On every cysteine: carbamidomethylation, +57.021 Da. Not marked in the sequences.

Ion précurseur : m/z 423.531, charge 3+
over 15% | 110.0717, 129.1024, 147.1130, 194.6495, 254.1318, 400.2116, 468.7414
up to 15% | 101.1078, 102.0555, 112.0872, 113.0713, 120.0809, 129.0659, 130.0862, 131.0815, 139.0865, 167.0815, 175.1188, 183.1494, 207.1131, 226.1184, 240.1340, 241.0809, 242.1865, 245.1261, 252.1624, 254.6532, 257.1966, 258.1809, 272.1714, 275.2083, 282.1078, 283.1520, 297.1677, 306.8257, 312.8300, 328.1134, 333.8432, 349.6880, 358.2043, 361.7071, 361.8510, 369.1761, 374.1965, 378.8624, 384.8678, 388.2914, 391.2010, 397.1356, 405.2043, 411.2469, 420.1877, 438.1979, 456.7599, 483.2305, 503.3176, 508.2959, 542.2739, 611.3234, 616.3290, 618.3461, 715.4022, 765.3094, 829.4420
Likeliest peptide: EEKS[Phospho]PDDLKK
Confidence in the match: very high
PTMs: phosphorylation on S4
Monoisotopic mass: 1267.5697 Da
Explained intensity: 44%
Backbone bonds with an ion: 6 of 9
Protein's organism: Homo sapiens
Precursor neutral mass: 1267.571 Da
Peak annotations: 147.11 = y1; 275.21 = y2; 388.29 = y3; 194.65 = y3++; 503.32 = y4; 252.16 = y4++; 618.35 = y5; 715.40 = y6; 358.20 = y6++; 129.10 = y1-H2O; 130.09 = y1-NH3; 257.20 = y2-H2O; 258.18 = y2-NH3; 349.69 = y6-NH3++; 456.76 = y8-H3PO4++; 241.08 = b2-H2O; 369.18 = b3-H2O; 102.06 = a1; 328.11 = internal PDD; 101.11 = imm(K)

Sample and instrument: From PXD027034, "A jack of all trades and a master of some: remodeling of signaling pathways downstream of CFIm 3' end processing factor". Taxonomy: Homo sapiens. Experimental condition: material: cultured cells (cell line). Instrument: Q Exactive HF.